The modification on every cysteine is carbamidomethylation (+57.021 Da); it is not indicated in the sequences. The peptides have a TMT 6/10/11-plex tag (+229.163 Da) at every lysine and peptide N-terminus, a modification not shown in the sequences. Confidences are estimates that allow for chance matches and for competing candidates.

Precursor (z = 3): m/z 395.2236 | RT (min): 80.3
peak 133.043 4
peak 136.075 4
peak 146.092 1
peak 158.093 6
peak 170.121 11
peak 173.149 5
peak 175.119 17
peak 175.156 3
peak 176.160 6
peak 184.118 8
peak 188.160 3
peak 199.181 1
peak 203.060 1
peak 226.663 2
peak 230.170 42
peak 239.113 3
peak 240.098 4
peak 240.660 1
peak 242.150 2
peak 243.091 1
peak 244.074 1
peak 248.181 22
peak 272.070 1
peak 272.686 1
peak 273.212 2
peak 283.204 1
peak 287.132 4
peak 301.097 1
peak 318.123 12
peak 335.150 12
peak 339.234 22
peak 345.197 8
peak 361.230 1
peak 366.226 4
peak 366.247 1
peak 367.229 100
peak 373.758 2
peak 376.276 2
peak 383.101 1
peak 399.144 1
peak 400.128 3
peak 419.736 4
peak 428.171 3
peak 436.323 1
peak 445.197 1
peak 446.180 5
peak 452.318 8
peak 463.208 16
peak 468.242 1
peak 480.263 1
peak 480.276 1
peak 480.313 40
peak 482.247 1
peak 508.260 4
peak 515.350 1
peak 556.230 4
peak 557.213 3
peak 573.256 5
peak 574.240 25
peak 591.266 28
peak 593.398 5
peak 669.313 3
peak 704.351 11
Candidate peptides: {"HLLQQCR": "99%"}
Modifications: only the fixed ones
Error: -0.4 ppm
Share of listed intensity explained: 74%
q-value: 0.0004
Protein: Serine/threonine-protein phosphatase 6 regulatory subunit 1 (PPP6R1, Q9UPN7)
Protein positions: 432-438
Protein's organism: Homo sapiens
Precursor neutral mass: 1182.649 Da
Order not shown by the fragments: none
Labelled peaks: y1 at 175.12, y2 at 335.15, y3 at 463.21, y4 at 591.27, y5 at 704.35, b1 at 367.23, b1^2+ at 184.12, b2 at 480.31, b2^2+ at 240.66, b3 at 593.40, b4^2+ at 361.23, y1-NH3 at 158.09, y2-NH3 at 318.12, y3-H2O at 445.20, y3-NH3 at 446.18, y4-H2O at 573.26, y4-NH3 at 574.24, a1 at 339.23, a2 at 452.32, internal LQ at 242.15, C(cam) immonium at 133.04, intact tag at 230.17

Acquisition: The specimen is from Homo sapiens. Recorded for this sample: material: lung tissue; clinical group: never-smoker lung adenocarcinoma without EGFR or ALK alteration; extract: tryptic peptides, high-pH reversed-phase fraction, global proteome; fraction: 9. Digest: trypsin. Spectra from Q Exactive, fragmentation method HCD.